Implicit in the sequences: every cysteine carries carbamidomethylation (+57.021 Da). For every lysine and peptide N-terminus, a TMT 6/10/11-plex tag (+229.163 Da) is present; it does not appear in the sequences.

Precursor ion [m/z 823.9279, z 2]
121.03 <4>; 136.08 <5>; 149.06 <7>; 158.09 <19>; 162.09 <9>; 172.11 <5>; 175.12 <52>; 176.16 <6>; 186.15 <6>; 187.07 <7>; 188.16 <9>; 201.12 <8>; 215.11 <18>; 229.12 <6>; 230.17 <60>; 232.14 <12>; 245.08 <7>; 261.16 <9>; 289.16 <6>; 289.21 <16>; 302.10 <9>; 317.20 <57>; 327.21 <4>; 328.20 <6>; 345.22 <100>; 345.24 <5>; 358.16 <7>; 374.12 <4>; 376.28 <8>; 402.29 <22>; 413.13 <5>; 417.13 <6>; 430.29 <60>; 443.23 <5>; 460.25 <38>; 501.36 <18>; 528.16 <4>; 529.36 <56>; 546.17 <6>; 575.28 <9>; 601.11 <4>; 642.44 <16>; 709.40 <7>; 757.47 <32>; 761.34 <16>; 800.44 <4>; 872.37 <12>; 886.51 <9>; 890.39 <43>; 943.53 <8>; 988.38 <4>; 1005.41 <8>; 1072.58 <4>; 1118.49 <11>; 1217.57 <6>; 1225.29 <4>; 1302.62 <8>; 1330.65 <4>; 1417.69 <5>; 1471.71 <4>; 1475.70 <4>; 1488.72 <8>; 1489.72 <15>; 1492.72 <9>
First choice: SLVIDEGEDDLGR (secure)
Elemental formula: C66[13C]4H116N17[15N]O27
Share of listed intensity explained: 83%
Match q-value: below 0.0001
Taxon: Mus musculus
Neutral mass: 1645.841 Da
Identified fragments:
ion	m/z
y1-NH3	158.09
y1	175.12
int EG	187.07
int ID-CO	201.12
y2-NH3	215.11
int ID	229.12
intact tag	230.17
y2	232.14
int DE	245.08
a1	289.21
int DEG	302.10
b1	317.20
y3-H2O	327.21
y3-NH3	328.20
y3	345.22
int IDE	358.16
a2	402.29
int GEDD	417.13
b2	430.29
y4-NH3	443.23
y4	460.25
a3	501.36
b3	529.36
y5	575.28
b4	642.44
b5	757.47
y7	761.34
y8-H2O	872.37
b6	886.51
y8	890.39
b7	943.53
y9-NH3	988.38
y9	1005.41
b8	1072.58
y10	1118.49
y11	1217.57
b10	1302.62
y12	1330.65

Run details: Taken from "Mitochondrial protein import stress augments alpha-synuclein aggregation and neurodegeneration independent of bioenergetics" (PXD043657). The sample was sourced from Mus musculus. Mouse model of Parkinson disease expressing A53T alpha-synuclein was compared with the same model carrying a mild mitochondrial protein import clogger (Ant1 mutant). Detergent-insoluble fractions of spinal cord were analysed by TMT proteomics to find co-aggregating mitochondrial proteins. Experimental condition: material: spinal cord, Triton X-100 insoluble fraction; extract: 0.5% Triton X-100 insoluble fraction. Digestion protease: trypsin. Source instrument: Orbitrap Fusion Lumos.